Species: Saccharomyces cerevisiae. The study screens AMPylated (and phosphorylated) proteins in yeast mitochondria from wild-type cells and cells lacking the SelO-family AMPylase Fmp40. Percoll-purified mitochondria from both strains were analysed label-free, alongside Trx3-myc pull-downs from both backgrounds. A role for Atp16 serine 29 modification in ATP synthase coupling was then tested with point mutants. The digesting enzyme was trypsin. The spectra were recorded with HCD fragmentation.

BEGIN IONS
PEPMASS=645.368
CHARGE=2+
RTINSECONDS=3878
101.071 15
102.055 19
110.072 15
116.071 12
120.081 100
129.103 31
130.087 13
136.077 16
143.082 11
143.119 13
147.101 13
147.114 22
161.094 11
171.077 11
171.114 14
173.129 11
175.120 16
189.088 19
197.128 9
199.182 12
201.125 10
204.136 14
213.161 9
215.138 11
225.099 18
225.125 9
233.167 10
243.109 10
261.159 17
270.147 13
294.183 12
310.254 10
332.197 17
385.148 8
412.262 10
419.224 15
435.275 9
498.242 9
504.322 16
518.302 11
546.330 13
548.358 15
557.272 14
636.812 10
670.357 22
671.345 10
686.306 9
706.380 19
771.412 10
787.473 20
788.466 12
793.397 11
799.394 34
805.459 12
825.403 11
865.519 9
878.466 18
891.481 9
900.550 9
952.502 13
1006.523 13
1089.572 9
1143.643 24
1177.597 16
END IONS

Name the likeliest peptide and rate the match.
QNFLGLVVSQGK, probability 99%

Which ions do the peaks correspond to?
a1	101.071
immonium F	120.081
y1-18	129.103
y1-17	130.087
y1	147.114
y2	204.136
b2-18	225.099
b2	243.109
y3	332.197
y4	419.224
y5	518.302
y8	787.473
y9	900.550
y11-18	1143.643